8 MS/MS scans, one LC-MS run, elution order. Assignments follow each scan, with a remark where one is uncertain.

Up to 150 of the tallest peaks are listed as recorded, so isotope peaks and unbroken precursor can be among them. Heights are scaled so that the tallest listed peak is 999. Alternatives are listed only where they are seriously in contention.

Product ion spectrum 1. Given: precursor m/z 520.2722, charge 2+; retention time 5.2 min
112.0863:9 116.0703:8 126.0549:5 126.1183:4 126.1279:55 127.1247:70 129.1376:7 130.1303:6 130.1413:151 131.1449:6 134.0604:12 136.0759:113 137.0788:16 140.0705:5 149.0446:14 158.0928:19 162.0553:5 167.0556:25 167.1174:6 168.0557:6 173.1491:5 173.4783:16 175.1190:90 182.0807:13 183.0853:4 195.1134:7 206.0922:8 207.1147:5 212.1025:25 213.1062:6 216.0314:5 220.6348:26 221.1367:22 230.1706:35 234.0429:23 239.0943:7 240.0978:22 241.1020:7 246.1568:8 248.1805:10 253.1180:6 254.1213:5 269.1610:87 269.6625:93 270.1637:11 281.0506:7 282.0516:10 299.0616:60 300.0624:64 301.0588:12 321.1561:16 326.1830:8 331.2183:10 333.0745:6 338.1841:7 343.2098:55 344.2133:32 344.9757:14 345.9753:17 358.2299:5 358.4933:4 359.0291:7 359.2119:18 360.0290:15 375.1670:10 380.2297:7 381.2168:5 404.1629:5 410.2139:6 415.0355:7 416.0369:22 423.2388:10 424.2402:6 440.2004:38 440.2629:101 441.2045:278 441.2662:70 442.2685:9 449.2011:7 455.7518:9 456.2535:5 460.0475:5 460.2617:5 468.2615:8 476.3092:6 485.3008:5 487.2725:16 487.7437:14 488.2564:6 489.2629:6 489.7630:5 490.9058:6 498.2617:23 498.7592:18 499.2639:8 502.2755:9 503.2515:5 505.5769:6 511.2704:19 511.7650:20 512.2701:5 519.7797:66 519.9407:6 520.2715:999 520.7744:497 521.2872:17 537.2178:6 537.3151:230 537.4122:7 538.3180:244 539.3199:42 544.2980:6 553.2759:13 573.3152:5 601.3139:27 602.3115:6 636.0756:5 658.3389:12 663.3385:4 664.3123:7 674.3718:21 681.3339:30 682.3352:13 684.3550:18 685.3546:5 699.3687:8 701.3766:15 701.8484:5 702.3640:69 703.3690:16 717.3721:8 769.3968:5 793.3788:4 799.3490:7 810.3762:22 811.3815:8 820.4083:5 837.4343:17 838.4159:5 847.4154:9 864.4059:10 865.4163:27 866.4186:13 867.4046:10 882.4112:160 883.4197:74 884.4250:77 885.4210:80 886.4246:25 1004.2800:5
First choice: [TMT6plex]-EQGGTYR 0.75
Peak labels:
m/z 175.1190: y(1)
m/z 338.1841: y(2)
m/z 553.2759: y(5)
m/z 681.3339: y(6)
m/z 359.2119: b(1)
m/z 487.2725: b(2)
m/z 544.2980: b(3)
m/z 601.3139: b(4)
m/z 702.3640: b(5)
m/z 865.4163: b(6)
m/z 158.0928: y(1)-NH3
m/z 321.1561: y(2)-NH3
m/z 664.3123: y(6)-NH3
m/z 684.3550: b(5)-H2O
m/z 847.4154: b(6)-H2O
m/z 331.2183: a(1)
m/z 674.3718: a(5)
m/z 837.4343: a(6)
m/z 511.2704: parent-H2O++
m/z 511.7650: parent-NH3++
m/z 520.2715: parent++
m/z 112.0863: Imm-R-NH3
m/z 136.0759: Imm-Y
m/z 230.1706: intact tag
m/z 126.1183: reporter
m/z 126.1279: reporter
m/z 127.1247: reporter
m/z 129.1376: reporter
m/z 130.1303: reporter
m/z 130.1413: reporter
m/z 131.1449: reporter
m/z 137.0788: Imm-Y M+1
m/z 512.2701: parent-NH3++ M+1
m/z 520.7744: parent++ M+1
m/z 602.3115: b(4) M+1
m/z 682.3352: y(6) M+1
m/z 685.3546: b(5)-H2O M+1
m/z 703.3690: b(5) M+1
m/z 866.4186: b(6) M+1

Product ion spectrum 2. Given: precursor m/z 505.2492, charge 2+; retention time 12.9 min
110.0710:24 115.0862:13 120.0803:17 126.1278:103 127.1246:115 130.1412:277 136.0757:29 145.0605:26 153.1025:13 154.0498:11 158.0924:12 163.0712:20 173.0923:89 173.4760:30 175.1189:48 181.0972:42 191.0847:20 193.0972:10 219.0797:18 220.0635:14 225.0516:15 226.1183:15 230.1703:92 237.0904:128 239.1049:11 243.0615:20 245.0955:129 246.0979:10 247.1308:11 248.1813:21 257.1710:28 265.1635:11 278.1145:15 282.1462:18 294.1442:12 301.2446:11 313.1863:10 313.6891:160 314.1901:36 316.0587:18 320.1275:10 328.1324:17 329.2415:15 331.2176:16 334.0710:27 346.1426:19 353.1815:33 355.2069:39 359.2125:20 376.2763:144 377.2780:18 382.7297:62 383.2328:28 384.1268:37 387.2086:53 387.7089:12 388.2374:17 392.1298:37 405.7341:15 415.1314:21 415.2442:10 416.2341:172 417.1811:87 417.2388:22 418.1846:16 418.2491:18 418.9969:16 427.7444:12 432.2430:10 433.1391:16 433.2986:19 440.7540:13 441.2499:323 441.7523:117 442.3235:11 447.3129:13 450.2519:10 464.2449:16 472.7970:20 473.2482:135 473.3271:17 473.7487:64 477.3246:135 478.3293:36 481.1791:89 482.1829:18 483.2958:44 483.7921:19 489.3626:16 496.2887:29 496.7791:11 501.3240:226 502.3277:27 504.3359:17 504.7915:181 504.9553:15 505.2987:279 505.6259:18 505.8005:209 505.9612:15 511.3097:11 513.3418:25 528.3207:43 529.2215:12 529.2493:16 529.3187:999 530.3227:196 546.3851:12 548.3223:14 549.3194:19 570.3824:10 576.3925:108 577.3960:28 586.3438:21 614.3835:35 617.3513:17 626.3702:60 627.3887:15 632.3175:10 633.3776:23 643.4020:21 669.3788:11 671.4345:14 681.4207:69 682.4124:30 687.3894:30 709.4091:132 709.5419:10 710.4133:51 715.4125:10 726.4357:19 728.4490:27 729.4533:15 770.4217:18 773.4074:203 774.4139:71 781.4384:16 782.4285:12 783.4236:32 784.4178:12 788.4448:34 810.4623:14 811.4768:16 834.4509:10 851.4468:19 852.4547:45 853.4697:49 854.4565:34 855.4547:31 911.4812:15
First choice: [TMT6plex]-EGLPM[Oxidation]M[Oxidation]A 0.60
Peak labels:
m/z 237.0904: y(2)
m/z 384.1268: y(3)
m/z 481.1791: y(4)
m/z 359.2125: b(1)
m/z 416.2341: b(2)
m/z 529.3187: b(3)
m/z 626.3702: b(4)
m/z 773.4074: b(5)
m/z 173.0923: y(2)-CH4SO
m/z 219.0797: y(2)-H2O
m/z 320.1275: y(3)-CH4SO
m/z 417.1811: y(4)-CH4SO
m/z 511.3097: b(3)-H2O
m/z 709.4091: b(5)-CH4SO
m/z 331.2176: a(1)
m/z 388.2374: a(2)
m/z 501.3240: a(3)
m/z 473.2482: parent-CH4SO++
m/z 392.1298: PM[Oxidation]M[Oxidation] internal
m/z 230.1703: intact tag
m/z 126.1278: reporter
m/z 127.1246: reporter
m/z 130.1412: reporter
m/z 417.2388: b(2) M+1
m/z 418.1846: y(4)-CH4SO M+1
m/z 473.7487: parent-CH4SO++ M+1
m/z 482.1829: y(4) M+1
m/z 502.3277: a(3) M+1
m/z 530.3227: b(3) M+1
m/z 710.4133: b(5)-CH4SO M+1
m/z 774.4139: b(5) M+1

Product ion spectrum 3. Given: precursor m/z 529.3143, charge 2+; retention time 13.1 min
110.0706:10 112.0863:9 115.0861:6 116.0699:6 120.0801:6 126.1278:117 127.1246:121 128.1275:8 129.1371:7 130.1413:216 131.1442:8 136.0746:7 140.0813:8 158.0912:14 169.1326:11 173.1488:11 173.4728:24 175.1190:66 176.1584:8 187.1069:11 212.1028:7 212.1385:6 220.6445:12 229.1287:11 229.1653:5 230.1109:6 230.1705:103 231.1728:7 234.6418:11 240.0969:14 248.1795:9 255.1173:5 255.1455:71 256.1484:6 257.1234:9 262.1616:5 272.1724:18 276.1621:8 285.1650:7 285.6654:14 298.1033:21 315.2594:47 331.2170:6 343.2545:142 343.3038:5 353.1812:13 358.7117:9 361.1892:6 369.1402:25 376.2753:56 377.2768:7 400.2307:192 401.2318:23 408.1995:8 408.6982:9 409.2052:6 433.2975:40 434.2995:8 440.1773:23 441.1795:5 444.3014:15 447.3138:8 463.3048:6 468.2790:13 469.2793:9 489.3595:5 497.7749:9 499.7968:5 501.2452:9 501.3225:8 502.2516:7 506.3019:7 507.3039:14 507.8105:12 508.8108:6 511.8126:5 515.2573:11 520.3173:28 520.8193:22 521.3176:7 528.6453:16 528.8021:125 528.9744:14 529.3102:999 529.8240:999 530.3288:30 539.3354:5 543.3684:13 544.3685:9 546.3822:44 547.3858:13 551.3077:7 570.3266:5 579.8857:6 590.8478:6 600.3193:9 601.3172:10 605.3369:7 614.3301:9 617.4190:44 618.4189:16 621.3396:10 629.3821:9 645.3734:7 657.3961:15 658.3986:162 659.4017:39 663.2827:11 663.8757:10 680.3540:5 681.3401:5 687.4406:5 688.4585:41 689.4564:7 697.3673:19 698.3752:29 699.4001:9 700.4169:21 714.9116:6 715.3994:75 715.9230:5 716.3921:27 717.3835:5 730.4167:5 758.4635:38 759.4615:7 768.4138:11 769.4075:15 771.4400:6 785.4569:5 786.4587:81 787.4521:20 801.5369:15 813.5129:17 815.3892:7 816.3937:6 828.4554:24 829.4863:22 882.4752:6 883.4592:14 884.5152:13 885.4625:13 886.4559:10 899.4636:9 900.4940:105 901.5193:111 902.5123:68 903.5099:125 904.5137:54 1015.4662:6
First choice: [TMT6plex]-ITVDGAPR 0.70
Peak labels:
m/z 175.1190: y(1)
m/z 272.1724: y(2)
m/z 400.2307: y(4)
m/z 515.2573: y(5)
m/z 614.3301: y(6)
m/z 343.2545: b(1)
m/z 444.3014: b(2)
m/z 543.3684: b(3)
m/z 658.3986: b(4)
m/z 786.4587: b(6)
m/z 158.0912: y(1)-NH3
m/z 255.1455: y(2)-NH3
m/z 697.3673: y(7)-H2O
m/z 315.2594: a(1)
m/z 758.4635: a(6)
m/z 529.3102: parent++
m/z 112.0863: Imm-R-NH3
m/z 230.1705: intact tag
m/z 126.1278: reporter
m/z 127.1246: reporter
m/z 128.1275: reporter
m/z 129.1371: reporter
m/z 130.1413: reporter
m/z 131.1442: reporter
m/z 231.1728: intact tag M+1
m/z 256.1484: y(2)-NH3 M+1
m/z 401.2318: y(4) M+1
m/z 544.3685: b(3) M+1
m/z 659.4017: b(4) M+1
m/z 759.4615: a(6) M+1

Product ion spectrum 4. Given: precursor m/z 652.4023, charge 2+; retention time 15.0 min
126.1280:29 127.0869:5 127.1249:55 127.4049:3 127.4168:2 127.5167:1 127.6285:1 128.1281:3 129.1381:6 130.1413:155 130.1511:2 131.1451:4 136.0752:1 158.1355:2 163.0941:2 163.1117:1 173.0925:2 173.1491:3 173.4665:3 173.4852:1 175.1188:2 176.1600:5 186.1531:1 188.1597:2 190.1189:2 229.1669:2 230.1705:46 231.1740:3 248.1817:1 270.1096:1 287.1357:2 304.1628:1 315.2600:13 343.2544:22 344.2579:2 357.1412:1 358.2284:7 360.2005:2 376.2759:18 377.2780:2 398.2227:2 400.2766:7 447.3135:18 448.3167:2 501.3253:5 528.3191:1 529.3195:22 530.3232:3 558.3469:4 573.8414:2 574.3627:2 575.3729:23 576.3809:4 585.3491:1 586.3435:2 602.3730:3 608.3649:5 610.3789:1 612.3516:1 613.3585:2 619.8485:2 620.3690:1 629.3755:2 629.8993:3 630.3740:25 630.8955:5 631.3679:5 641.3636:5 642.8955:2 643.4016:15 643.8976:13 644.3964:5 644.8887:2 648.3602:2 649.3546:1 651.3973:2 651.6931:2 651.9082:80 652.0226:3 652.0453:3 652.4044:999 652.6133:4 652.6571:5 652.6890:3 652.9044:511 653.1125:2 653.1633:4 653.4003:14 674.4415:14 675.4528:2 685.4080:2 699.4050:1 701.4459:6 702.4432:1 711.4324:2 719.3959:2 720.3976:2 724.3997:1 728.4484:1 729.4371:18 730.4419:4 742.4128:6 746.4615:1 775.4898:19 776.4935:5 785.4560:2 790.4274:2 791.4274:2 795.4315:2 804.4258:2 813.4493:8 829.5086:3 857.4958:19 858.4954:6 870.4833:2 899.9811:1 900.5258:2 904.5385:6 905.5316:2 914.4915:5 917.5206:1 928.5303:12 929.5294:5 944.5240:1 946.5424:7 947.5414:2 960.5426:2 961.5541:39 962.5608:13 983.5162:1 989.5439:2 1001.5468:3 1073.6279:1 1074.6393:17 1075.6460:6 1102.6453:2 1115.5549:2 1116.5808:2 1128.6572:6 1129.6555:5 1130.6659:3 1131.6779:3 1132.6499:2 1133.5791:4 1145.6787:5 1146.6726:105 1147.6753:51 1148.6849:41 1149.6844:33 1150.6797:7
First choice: [TMT6plex]-LGETVQAK[TMT6plex] 0.98
Peak labels:
m/z 376.2759: y(1)
m/z 447.3135: y(2)
m/z 575.3729: y(3)
m/z 674.4415: y(4)
m/z 775.4898: y(5)
m/z 904.5385: y(6)
m/z 961.5541: y(7)
m/z 343.2544: b(1)
m/z 400.2766: b(2)
m/z 529.3195: b(3)
m/z 630.3740: b(4)
m/z 729.4371: b(5)
m/z 857.4958: b(6)
m/z 928.5303: b(7)
m/z 558.3469: y(3)-NH3
m/z 944.5240: y(7)-NH3
m/z 612.3516: b(4)-H2O
m/z 711.4324: b(5)-H2O
m/z 315.2600: a(1)
m/z 501.3253: a(3)
m/z 602.3730: a(4)
m/z 701.4459: a(5)
m/z 643.4016: parent-H2O++
m/z 652.4044: parent++
m/z 230.1705: intact tag
m/z 126.1280: reporter
m/z 127.1249: reporter
m/z 128.1281: reporter
m/z 129.1381: reporter
m/z 130.1413: reporter
m/z 131.1451: reporter
m/z 231.1740: intact tag M+1
m/z 344.2579: b(1) M+1
m/z 377.2780: y(1) M+1
m/z 448.3167: y(2) M+1
m/z 530.3232: b(3) M+1
m/z 576.3809: y(3) M+1
m/z 643.8976: parent-H2O++ M+1
m/z 644.3964: parent-H2O++ M+2
m/z 702.4432: a(5) M+1
m/z 730.4419: b(5) M+1
m/z 776.4935: y(5) M+1
m/z 858.4954: b(6) M+1
m/z 929.5294: b(7) M+1
m/z 962.5608: y(7) M+1

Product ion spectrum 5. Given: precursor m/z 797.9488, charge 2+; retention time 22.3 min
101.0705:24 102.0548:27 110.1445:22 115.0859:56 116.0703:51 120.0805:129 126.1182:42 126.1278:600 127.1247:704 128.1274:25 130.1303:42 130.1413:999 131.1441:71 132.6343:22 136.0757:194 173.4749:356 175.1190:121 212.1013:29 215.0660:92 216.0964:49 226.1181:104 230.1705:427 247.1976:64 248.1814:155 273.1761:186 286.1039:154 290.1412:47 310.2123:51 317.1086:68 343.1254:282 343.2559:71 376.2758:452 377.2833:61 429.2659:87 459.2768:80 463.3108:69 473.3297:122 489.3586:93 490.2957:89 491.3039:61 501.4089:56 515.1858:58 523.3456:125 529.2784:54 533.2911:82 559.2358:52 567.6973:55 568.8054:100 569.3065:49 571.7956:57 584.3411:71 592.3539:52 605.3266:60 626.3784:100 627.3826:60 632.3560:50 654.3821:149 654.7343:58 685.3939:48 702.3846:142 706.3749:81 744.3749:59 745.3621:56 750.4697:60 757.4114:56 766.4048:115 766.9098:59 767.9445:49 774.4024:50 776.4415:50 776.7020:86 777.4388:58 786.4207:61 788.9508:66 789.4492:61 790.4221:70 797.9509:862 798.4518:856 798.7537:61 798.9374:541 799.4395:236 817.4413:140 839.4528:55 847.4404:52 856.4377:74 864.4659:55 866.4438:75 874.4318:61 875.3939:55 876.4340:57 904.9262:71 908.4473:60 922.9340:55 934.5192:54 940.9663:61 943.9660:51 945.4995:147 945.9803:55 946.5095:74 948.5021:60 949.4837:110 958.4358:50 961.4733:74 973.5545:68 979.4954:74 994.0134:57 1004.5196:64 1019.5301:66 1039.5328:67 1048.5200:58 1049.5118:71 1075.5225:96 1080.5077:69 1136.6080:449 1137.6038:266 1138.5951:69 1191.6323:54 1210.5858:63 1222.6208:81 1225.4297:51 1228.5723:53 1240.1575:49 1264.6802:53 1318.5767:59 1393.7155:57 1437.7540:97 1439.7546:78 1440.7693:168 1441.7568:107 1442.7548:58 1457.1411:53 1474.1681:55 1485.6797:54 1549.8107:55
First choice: [TMT6plex]-TQYYALYSK[TMT6plex] 0.80
Peak labels:
m/z 376.2758: y(1)
m/z 463.3108: y(2)
m/z 626.3784: y(3)
m/z 973.5545: y(6)
m/z 1136.6080: y(7)
m/z 568.8054: y(7)++
m/z 1264.6802: y(8)
m/z 459.2768: b(2)
m/z 856.4377: b(5)
m/z 788.9508: parent-H2O++
m/z 797.9509: parent++
m/z 101.0705: Imm-Q
m/z 136.0757: Imm-Y
m/z 230.1705: intact tag
m/z 126.1182: reporter
m/z 126.1278: reporter
m/z 127.1247: reporter
m/z 128.1274: reporter
m/z 130.1303: reporter
m/z 130.1413: reporter
m/z 131.1441: reporter
m/z 569.3065: y(7)++ M+1
m/z 627.3826: y(3) M+1
m/z 789.4492: parent-H2O++ M+1
m/z 798.4518: parent++ M+1
m/z 1137.6038: y(7) M+1

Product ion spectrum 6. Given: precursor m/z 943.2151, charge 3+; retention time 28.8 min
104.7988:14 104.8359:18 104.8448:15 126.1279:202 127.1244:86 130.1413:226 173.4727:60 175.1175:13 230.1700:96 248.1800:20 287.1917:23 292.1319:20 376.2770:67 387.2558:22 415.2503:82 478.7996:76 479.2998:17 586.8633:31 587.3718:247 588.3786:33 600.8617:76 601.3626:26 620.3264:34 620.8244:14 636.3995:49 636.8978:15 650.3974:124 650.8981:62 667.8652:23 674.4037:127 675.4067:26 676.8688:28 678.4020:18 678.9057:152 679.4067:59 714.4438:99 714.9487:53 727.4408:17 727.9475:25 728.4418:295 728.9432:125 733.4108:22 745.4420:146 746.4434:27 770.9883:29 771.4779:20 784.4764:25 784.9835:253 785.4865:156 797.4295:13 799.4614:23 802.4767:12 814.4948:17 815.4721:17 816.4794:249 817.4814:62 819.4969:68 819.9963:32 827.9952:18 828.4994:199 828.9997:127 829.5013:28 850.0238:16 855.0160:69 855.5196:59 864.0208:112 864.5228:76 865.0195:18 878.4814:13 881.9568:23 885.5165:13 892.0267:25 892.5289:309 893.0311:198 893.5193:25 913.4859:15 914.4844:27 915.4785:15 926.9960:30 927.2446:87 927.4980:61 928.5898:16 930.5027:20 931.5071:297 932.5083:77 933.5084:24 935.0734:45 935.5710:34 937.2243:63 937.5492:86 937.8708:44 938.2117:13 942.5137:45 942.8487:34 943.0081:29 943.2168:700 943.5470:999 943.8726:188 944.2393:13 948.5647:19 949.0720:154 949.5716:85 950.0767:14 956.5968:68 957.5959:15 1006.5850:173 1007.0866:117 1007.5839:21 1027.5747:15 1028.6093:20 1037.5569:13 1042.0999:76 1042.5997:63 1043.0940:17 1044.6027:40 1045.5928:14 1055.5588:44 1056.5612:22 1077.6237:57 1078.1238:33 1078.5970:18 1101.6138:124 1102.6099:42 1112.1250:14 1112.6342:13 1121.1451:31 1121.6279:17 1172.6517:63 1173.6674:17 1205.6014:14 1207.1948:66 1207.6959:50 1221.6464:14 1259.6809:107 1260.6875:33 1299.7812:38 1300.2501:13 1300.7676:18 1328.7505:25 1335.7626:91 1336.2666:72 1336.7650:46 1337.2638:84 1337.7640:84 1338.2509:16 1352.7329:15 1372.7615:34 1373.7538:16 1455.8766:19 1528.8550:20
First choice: no confident match

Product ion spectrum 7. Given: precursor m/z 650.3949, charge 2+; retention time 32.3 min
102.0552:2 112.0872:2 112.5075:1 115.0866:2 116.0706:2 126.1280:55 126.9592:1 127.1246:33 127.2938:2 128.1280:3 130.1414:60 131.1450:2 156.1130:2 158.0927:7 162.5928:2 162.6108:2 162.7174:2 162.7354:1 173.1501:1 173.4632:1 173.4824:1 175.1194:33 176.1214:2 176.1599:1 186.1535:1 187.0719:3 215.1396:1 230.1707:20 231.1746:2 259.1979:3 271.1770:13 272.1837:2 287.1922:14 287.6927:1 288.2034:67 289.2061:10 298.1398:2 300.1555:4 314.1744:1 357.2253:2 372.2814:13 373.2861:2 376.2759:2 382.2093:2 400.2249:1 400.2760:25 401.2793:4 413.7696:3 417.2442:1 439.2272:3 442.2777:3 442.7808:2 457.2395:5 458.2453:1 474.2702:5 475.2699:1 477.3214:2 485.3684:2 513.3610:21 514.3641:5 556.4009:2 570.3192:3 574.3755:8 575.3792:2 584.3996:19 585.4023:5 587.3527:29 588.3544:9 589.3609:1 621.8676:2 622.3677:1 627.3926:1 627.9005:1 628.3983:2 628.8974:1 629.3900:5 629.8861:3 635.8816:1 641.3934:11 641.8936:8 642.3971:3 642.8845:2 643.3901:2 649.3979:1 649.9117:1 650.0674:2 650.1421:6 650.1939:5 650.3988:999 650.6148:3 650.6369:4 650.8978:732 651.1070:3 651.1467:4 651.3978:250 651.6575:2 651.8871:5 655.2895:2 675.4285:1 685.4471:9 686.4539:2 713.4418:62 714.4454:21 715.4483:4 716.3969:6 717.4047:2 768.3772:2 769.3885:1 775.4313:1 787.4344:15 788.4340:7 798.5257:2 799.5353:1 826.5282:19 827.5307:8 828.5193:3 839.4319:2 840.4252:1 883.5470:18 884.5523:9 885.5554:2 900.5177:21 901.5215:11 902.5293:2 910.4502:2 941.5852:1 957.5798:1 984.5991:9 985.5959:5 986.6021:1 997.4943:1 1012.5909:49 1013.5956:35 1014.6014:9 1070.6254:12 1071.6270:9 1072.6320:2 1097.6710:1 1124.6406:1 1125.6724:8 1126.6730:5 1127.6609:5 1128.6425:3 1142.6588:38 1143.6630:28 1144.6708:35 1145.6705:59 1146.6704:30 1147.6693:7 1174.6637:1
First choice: [TMT6plex]-GILAEIGELR 0.99
Peak labels:
m/z 175.1194: y(1)
m/z 288.2034: y(2)
m/z 417.2442: y(3)
m/z 474.2702: y(4)
m/z 587.3527: y(5)
m/z 716.3969: y(6)
m/z 787.4344: y(7)
m/z 900.5177: y(8)
m/z 287.1922: b(1)
m/z 400.2760: b(2)
m/z 513.3610: b(3)
m/z 584.3996: b(4)
m/z 713.4418: b(5)
m/z 826.5282: b(6)
m/z 883.5470: b(7)
m/z 1012.5909: b(8)
m/z 1125.6724: b(9)
m/z 158.0927: y(1)-NH3
m/z 271.1770: y(2)-NH3
m/z 400.2249: y(3)-NH3
m/z 457.2395: y(4)-NH3
m/z 259.1979: a(1)
m/z 372.2814: a(2)
m/z 485.3684: a(3)
m/z 556.4009: a(4)
m/z 685.4471: a(5)
m/z 798.5257: a(6)
m/z 984.5991: a(8)
m/z 641.3934: parent-H2O++
m/z 650.3988: parent++
m/z 187.0719: GE internal
m/z 300.1555: EIG internal
m/z 314.1744: LAE internal
m/z 102.0552: Imm-E
m/z 112.0872: Imm-R-NH3
m/z 230.1707: intact tag
m/z 126.1280: reporter
m/z 127.1246: reporter
m/z 128.1280: reporter
m/z 130.1414: reporter
m/z 131.1450: reporter
m/z 176.1214: y(1) M+1
m/z 231.1746: intact tag M+1
m/z 289.2061: y(2) M+1
m/z 373.2861: a(2) M+1
m/z 401.2793: b(2) M+1
m/z 458.2453: y(4)-NH3 M+1
m/z 475.2699: y(4) M+1
m/z 514.3641: b(3) M+1
m/z 585.4023: b(4) M+1
m/z 588.3544: y(5) M+1
m/z 589.3609: y(5) M+2
m/z 641.8936: parent-H2O++ M+1
m/z 642.3971: parent-H2O++ M+2
m/z 650.8978: parent++ M+1
m/z 651.3978: parent++ M+2
m/z 686.4539: a(5) M+1
m/z 714.4454: b(5) M+1
m/z 715.4483: b(5) M+2
m/z 717.4047: y(6) M+1
m/z 788.4340: y(7) M+1
m/z 799.5353: a(6) M+1
m/z 827.5307: b(6) M+1
m/z 884.5523: b(7) M+1
m/z 885.5554: b(7) M+2
m/z 901.5215: y(8) M+1
m/z 902.5293: y(8) M+2
m/z 985.5959: a(8) M+1
m/z 986.6021: a(8) M+2
m/z 1013.5956: b(8) M+1
m/z 1014.6014: b(8) M+2
m/z 1126.6730: b(9) M+1

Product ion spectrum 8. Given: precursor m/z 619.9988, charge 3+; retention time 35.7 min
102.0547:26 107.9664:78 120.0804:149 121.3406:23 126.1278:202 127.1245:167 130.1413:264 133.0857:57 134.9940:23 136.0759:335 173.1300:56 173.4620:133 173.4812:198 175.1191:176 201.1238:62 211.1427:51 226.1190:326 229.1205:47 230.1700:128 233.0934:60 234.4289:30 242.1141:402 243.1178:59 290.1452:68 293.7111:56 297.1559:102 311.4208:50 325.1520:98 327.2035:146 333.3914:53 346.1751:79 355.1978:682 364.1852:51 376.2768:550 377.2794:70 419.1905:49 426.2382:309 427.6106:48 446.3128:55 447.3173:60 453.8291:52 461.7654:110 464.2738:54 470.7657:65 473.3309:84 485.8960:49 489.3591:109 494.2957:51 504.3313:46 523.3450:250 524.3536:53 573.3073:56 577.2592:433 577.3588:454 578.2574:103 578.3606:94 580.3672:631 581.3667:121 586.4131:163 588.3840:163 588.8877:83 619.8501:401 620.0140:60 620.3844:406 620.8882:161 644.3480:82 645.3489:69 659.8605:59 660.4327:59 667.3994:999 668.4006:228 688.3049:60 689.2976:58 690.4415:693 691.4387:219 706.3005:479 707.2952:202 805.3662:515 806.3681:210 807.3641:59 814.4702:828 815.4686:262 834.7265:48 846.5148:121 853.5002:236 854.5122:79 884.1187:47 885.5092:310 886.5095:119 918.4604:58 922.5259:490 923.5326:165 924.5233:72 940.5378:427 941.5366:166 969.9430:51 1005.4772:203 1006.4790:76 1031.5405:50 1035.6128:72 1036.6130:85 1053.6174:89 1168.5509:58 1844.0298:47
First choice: [TMT6plex]-SFLLYSIVEGTEDR 0.99
Peak labels:
m/z 175.1191: y(1)
m/z 290.1452: y(2)
m/z 419.1905: y(3)
m/z 577.2592: y(5)
m/z 706.3005: y(6)
m/z 805.3662: y(7)
m/z 918.4604: y(8)
m/z 1005.4772: y(9)
m/z 1168.5509: y(10)
m/z 464.2738: b(2)
m/z 577.3588: b(3)
m/z 690.4415: b(4)
m/z 853.5002: b(5)
m/z 940.5378: b(6)
m/z 1053.6174: b(7)
m/z 688.3049: y(6)-H2O
m/z 922.5259: b(6)-H2O
m/z 1035.6128: b(7)-H2O
m/z 346.1751: LYS-H2O internal
m/z 364.1852: LYS internal
m/z 102.0547: Imm-E
m/z 120.0804: Imm-F
m/z 136.0759: Imm-Y
m/z 230.1700: intact tag
m/z 126.1278: reporter
m/z 127.1245: reporter
m/z 130.1413: reporter
m/z 578.2574: y(5) M+1
m/z 578.3606: b(3) M+1
m/z 691.4387: b(4) M+1
m/z 806.3681: y(7) M+1
m/z 807.3641: y(7) M+2
m/z 923.5326: b(6)-H2O M+1
m/z 941.5366: b(6) M+1
m/z 1006.4790: y(9) M+1
m/z 1036.6130: b(7)-H2O M+1

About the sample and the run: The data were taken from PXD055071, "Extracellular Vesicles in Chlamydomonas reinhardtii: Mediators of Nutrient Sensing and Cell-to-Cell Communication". The sample is from Chlamydomonas reinhardtii. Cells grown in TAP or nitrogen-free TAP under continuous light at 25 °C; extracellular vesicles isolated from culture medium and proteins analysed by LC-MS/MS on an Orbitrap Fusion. Proteolysis was carried out with trypsin. Spectra from Orbitrap Fusion, fragmentation method HCD.